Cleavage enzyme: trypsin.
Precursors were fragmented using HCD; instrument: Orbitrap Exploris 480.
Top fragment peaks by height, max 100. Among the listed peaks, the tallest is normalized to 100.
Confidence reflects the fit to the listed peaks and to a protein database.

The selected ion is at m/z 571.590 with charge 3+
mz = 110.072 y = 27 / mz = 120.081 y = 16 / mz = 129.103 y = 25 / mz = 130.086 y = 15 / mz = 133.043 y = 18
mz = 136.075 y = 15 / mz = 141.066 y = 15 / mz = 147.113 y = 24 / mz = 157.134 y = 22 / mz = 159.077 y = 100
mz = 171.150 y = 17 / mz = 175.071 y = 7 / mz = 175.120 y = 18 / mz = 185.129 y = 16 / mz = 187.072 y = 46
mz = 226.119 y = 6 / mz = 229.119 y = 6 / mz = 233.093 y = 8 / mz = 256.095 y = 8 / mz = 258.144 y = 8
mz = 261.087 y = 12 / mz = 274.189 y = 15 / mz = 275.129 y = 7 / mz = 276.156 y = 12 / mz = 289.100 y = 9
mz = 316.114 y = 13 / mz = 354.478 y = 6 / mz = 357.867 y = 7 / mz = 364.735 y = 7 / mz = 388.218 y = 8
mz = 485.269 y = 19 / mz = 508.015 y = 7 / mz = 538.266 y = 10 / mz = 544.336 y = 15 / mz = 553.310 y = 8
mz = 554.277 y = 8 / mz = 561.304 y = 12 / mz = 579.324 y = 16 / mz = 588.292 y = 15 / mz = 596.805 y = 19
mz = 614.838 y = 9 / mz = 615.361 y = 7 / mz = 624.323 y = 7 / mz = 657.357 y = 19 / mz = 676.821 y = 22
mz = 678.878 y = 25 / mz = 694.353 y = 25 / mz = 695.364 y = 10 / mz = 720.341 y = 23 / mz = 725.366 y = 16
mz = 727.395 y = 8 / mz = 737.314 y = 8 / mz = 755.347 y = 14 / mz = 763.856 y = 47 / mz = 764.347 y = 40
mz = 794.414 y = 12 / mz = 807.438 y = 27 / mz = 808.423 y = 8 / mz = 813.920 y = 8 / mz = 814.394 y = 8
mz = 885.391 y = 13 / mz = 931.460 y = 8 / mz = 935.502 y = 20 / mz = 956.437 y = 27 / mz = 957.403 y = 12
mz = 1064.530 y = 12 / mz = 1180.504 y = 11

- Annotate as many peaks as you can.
  147.11 = y1, 579.32 = y4, 694.35 = y5, 807.44 = y6, 935.50 = y7, 1064.53 = y8, 596.81 = y9 2+, 676.82 = y10 2+, 720.34 = y11 2+, 763.86 = y12 2+, 187.07 = b2, 129.10 = y1-H2O, 130.09 = y1-NH3, 561.30 = y4-H2O, 588.29 = y9-NH3 2+, 755.35 = y12-NH3 2+, 256.10 = b3-H2O, 159.08 = a2, 175.07 = internal SS, 229.12 = internal LD, 289.10 = internal C[+57.0215]Q, 120.08 = immonium F, 133.04 = immonium C(cam)

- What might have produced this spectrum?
  DASSC[+57.0215]QEQLDEFRK
Confidence: confident

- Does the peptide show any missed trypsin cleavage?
  The chain stayed uncut after R13, which makes 1.